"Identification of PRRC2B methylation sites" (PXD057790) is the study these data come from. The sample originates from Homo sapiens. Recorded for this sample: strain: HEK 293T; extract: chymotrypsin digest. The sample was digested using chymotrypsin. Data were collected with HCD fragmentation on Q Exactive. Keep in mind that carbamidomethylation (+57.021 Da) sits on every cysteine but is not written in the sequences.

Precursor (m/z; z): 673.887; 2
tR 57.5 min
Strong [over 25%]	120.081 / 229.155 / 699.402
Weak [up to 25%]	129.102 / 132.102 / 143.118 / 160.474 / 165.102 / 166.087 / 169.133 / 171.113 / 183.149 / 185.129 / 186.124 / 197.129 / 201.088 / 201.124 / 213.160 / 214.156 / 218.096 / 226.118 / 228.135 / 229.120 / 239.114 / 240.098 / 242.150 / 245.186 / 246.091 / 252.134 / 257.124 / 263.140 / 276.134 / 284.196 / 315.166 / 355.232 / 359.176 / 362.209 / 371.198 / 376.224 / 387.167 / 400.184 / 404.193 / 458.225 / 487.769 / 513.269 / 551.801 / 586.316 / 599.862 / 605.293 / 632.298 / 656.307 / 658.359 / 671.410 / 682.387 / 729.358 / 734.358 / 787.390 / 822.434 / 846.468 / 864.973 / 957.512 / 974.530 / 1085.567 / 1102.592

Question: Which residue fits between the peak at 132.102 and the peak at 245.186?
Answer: Observed 113.084, residue mass 113.084, matched to leucine or isoleucine (L/I).

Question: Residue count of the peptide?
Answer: 11 residues in total.

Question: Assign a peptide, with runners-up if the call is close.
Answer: KITQDIFQQLL
Confidence: 99%

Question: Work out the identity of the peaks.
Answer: 132.102 y1, 245.186 y2, 586.316 b5, 699.402 b6, 846.468 b7, 974.530 b8, 487.769 b8(2+), 1102.592 b9, 551.801 b9(2+), 355.232 y3-H2O, 957.512 b8-NH3, 1085.567 b9-NH3, 671.410 a6, 404.193 int FQQ, 458.225 int ITQD, 120.081 imm. F

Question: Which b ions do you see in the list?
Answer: b5, b6, b7, b8 and b9.